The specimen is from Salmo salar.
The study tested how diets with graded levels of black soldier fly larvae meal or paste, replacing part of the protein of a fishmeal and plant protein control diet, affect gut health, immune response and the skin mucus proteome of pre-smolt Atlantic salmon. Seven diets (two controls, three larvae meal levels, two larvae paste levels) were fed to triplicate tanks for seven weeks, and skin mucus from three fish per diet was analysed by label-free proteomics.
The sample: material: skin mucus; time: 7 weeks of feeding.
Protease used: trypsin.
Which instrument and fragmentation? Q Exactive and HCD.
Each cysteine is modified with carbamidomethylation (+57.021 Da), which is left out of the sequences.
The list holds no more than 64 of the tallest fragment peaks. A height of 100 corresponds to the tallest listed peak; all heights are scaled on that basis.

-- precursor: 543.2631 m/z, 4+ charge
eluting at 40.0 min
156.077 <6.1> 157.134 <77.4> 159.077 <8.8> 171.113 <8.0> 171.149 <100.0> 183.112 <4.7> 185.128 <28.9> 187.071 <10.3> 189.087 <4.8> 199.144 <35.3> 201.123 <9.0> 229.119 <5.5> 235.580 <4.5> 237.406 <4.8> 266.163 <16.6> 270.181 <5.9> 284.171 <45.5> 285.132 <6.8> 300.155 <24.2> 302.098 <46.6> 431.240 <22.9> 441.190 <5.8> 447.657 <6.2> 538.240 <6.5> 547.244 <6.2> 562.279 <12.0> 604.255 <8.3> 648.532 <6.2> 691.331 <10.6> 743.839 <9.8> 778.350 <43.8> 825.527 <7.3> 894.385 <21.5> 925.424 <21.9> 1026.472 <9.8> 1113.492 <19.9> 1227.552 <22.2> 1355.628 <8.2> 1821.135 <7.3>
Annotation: 284.171: y2; 431.240: y3; 562.279: y4; 691.331: y5; 778.350: y6; 925.424: y7; 1026.472: y8; 1113.492: y9; 1227.552: y10; 1355.628: y11; 743.839: y12²⁺; 894.385: y15²⁺; 199.144: b2; 270.181: b3; 266.163: y2-H2O; 171.149: a2; 157.134: AL-CO internal; 159.077: DA-CO internal; 171.113: VA internal; 185.128: AL internal; 187.071: DA internal; 189.087: ST internal; 201.123: LD-CO internal; 229.119: LD internal; 285.132: FH internal; 300.155: ALD internal; 302.098: DAD internal
Possible identities:
- VVALDADMKNSTFSEMFHK (0.99)
Mods: none
Chemical formula: C95H148N24O30S2
Monoisotopic mass: 2169.0235 Da
Precursor error: -0.1 ppm
Matched intensity: 90%
Backbone bonds with an ion: 14 of 18
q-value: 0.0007